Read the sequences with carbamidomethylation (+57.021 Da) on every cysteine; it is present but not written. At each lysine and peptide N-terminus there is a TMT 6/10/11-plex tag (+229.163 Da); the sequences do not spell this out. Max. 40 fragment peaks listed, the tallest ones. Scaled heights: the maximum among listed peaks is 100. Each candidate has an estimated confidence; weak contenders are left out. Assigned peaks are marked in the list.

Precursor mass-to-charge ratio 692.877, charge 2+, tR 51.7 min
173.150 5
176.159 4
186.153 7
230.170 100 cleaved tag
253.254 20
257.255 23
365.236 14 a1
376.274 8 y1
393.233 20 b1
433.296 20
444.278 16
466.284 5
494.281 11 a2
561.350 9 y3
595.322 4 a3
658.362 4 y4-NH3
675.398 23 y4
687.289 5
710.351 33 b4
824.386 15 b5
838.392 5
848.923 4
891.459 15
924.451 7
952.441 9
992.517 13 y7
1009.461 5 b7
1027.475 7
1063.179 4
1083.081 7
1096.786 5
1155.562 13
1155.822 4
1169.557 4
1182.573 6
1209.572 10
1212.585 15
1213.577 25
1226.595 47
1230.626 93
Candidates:
- YETSNGQK, 85%
PTMs: only the fixed ones; Formula: C54[13C]8H99N13[15N]2O20; Monoisotopic mass: 1383.7400 Da; Intensity explained: 40%; Backbone bonds with an ion: 4 of 7; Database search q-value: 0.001

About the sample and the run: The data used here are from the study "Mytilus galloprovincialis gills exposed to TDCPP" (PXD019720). This sample is of Mytilus galloprovincialis origin. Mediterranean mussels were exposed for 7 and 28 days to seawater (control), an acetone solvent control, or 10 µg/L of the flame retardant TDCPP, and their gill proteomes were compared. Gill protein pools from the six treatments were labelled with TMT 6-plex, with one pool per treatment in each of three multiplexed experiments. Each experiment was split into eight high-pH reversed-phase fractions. The sample: run type: fraction series; material: gills; mixed conditions: control, solvent control (acetone) and TDCPP 10 µg/L at 7 and 28 days; extract: high pH reversed-phase peptide fraction; fraction: fraction 3. enzyme=trypsin. The mass spectrometer used for acquisition was LTQ Orbitrap Elite.